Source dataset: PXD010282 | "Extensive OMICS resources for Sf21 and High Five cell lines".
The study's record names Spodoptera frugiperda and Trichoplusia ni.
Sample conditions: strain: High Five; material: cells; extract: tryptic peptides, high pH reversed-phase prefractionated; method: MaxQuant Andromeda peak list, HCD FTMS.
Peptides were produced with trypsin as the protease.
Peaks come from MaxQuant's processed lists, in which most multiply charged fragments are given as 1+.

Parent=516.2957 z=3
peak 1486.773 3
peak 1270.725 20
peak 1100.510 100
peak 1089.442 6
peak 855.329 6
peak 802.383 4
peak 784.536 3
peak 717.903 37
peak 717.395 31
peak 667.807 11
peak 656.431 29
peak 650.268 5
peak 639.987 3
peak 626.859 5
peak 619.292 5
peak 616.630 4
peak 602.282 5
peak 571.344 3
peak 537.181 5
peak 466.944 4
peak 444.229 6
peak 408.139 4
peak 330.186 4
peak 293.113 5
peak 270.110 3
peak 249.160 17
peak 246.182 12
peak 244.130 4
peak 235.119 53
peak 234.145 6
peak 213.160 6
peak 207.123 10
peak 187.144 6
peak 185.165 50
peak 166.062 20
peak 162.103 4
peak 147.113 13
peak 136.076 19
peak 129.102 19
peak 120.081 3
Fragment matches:
- y12^2 M+1, 717.903
- y12^2, 717.395
- y6, 656.431
- y11, 1270.725
- y1-H2O, 129.102
- Imm-Y, 136.076
- a2, 249.160
- y1, 147.113
- y2, 234.145
- y11-H2O^2, 626.859
- b5, 650.268
- int YEDE, 537.181
- int YED, 408.139
- y10^2, 571.344
- y7, 784.536
Putative peptide: IYEDEIKPVILSK (99%)
PTMs: none
Error: -0.1 ppm
Share of listed intensity explained: 39%
Bond coverage: 8 of 12
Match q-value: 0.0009
From protein: Uncharacterized protein LOC113509006 isoform X1 (LOC113509006, A0A7E5X5W4)
Measured neutral mass: 1545.865 Da
Order taken from the database: D4-E5, P8-L11